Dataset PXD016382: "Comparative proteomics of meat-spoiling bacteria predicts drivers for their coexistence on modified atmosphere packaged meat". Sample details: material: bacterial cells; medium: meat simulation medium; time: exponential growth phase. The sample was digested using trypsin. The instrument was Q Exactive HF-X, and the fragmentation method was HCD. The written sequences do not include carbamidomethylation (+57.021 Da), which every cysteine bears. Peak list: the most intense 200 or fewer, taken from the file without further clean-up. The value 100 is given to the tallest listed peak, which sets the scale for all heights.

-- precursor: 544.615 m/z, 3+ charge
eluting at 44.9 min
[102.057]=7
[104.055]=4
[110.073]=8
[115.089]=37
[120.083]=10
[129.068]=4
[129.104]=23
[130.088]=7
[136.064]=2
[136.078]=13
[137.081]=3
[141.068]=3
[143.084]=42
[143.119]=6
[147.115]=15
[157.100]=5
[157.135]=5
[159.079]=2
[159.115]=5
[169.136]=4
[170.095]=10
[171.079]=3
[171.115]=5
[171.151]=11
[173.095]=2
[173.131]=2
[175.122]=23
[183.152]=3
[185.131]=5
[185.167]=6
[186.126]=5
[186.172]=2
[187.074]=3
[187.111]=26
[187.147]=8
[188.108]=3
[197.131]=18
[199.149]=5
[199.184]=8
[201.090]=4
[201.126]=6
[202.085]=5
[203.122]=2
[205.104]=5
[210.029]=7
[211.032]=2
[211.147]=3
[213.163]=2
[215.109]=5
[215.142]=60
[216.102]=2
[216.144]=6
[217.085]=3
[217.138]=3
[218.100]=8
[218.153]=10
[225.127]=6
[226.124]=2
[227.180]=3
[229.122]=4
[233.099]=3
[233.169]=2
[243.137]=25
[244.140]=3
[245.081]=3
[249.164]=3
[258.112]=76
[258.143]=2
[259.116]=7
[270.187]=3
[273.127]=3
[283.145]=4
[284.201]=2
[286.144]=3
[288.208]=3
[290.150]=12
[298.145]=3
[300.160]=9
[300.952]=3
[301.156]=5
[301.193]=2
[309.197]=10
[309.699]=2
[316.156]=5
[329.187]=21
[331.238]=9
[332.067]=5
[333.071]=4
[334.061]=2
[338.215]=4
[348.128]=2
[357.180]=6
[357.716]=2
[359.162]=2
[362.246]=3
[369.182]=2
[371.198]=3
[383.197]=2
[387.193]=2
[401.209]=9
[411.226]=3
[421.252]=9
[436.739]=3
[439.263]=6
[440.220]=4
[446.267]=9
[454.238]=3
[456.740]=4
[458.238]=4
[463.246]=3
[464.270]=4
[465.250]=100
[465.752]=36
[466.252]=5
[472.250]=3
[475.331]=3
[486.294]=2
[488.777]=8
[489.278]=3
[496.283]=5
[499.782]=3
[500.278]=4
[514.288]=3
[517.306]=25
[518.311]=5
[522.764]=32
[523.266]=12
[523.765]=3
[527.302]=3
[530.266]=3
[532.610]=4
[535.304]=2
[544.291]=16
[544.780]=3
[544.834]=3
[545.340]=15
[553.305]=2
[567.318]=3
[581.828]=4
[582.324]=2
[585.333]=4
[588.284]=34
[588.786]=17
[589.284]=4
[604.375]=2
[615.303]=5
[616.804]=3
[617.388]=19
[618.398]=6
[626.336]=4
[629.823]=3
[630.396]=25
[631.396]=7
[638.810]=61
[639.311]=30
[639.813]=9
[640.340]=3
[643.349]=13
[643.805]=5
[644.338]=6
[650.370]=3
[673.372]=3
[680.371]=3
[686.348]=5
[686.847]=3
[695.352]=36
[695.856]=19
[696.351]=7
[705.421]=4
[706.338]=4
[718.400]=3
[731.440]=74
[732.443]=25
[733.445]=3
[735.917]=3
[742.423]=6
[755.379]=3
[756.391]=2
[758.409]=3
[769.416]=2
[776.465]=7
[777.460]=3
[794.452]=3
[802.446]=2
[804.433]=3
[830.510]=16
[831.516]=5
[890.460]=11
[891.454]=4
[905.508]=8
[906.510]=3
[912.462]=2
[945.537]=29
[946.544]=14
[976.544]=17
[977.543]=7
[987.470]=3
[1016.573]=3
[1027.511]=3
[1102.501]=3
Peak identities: 102.057 a1, 104.055 imm M, 175.122 y1, 215.142 a2, 216.144 a2 iso1, 225.127 b2-H2O, 243.137 b2, 244.140 b2 iso1, 273.127 y2-NH3, 290.150 y2, 338.215 b3-H2O, 348.128 internal TMD, 436.739 y7²⁺, 439.263 b4-H2O, 456.740 y8-NH3²⁺, 465.250 y8²⁺, 465.752 y8²⁺ iso1, 466.252 y8²⁺ iso2, 522.764 y9²⁺, 523.266 y9²⁺ iso1, 523.765 y9²⁺ iso2, 588.284 y10²⁺, 588.786 y10²⁺ iso1, 589.284 y10²⁺ iso2, 638.810 y11²⁺, 639.311 y11²⁺ iso1, 639.813 y11²⁺ iso2, 686.348 y12-H2O²⁺, 686.847 y12-H2O²⁺ iso1, 695.352 y12²⁺, 695.856 y12²⁺ iso1, 696.351 y12²⁺ iso2, 912.462 y8-NH3
Leading candidate: ELLTMDGPSLREDR, probability 0.99
Modifications: none
Calculated mass: 1630.7985 Da
Share of listed intensity explained: 33%
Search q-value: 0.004
Source protein: Acetyl-coenzyme A carboxylase carboxyl transferase subunit alpha (accA, A0A1D2LE85)
Position in protein: 292-305
Order not shown by the fragments: E1-L2, P8-E12
Likely interfering peptide: AADVTIADIAK [z=2] - 143.084 b2, 147.115 y1, 218.153 y2, 258.112 b3, 331.238 y3, 357.180 b4, 446.267 y4, 517.306 y5, 731.440 y7, 830.510 y8, 945.537 y9, 1016.573 y10